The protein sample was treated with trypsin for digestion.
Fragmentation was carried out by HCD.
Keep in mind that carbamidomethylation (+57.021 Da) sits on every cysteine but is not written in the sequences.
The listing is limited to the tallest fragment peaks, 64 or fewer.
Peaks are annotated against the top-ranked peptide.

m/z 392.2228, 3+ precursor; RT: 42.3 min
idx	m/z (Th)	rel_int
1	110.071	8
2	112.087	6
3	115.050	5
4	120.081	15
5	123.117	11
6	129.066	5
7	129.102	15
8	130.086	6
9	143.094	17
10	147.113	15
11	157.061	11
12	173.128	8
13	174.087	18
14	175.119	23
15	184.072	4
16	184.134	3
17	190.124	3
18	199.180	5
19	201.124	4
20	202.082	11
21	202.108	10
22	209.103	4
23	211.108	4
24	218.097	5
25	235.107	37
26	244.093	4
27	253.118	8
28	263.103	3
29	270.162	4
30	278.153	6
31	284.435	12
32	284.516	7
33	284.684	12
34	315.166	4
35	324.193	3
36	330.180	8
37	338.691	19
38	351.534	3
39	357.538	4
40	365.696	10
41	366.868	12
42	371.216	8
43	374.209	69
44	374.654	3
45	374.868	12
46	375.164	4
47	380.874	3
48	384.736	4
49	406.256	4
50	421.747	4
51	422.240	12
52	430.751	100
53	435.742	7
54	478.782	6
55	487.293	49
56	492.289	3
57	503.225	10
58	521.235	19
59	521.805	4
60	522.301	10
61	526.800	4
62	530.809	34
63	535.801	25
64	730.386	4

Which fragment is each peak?
immonium H (110.071), immonium R-17 (112.087), SL-28 internal (173.128), a2 (174.087), y1 (175.119), b2-18 (184.072), SL internal (201.124), b2 (202.082), AH internal (209.103), y4^2+ (270.162), b3 (315.166), y5-17^2+ (330.180), y5^2+ (338.691), y6-17^2+ (365.696), y6^2+ (374.209), y7-17^2+ (422.240), y7^2+ (430.751), y8-17^2+ (478.782), y8^2+ (487.293), y9-18^2+ (521.805), y9-17^2+ (522.301), y9^2+ (530.809), y6-17 (730.386)

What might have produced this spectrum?
NSLIAHAHRR, 99%

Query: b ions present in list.
b2 and b3.